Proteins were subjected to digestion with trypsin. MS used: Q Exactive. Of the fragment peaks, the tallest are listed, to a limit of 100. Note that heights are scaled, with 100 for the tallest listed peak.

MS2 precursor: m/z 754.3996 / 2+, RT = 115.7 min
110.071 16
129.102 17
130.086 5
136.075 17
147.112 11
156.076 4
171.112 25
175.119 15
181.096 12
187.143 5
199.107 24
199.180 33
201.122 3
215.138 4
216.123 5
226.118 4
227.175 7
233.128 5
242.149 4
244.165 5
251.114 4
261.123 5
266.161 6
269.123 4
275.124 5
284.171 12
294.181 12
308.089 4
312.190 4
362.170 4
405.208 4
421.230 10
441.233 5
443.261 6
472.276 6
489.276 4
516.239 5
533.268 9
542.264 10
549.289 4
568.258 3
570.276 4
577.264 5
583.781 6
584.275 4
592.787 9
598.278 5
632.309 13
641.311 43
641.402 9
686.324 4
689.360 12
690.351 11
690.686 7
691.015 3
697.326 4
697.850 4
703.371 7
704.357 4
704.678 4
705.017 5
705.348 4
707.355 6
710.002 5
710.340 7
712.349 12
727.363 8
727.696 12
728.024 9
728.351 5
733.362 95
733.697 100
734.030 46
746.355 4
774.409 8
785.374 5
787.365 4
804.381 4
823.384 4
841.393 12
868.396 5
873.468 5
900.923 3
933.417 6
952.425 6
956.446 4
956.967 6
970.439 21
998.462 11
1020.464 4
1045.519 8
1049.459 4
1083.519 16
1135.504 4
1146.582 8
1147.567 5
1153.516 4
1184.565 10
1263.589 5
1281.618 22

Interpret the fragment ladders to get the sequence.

In neutral form, the 2+ precursor at m/z 754.3996 has a mass of 1506.785 Da.

y ions read from the C-terminal end; the starting point is water plus a proton (19.018):
y1 147.112: +128.094 = K
y2 284.171: +137.059 = H
y3 421.230: +137.059 = H
y4 549.289: +128.059 = Q
y5 712.349: +163.060 = Y
y6 841.393: +129.044 = E
y7 970.439: +129.046 = E
y8 1083.519: +113.080 = L/I
y9 1184.565: +101.046 = T
y10 1281.618: +97.053 = P
MH+ exceeds the last y ion by 226.17, corresponding to maybe L/I + L/I

From these steps alone: [226.17 Da]PTLEEYQHHK. Read L as L or I.

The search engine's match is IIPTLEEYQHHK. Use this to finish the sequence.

226.17 = II (calculated 226.168)
Total: 1506.783 Da calculated, 1506.785 Da from the precursor.

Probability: 0.99
Peaks accounted for: y_10^2+ 641.311; a_2 199.180; y_10 1281.618; y_7 970.439; y_1-18 129.102; Y immonium 136.075; y_8 1083.519; H immonium 110.071; y_10-18^2+ 632.309; int IPT-18 294.181; y_6 841.393; y_5 712.349; y_2 284.171; y_1 147.112; y_9 1184.565; y_3 421.230; y_8^2+ 542.264; y_9^2+ 592.787; b_2 227.175; y_2-18 266.161; y_7-18 952.425; y_9-18^2+ 583.781; y_1-17 130.086; int PTLE 441.233; y_4 549.289; int IPT 312.190; y_11^2+ 697.850; y_6-18 823.384; int PTLEE 570.276; y_9-17^2+ 584.275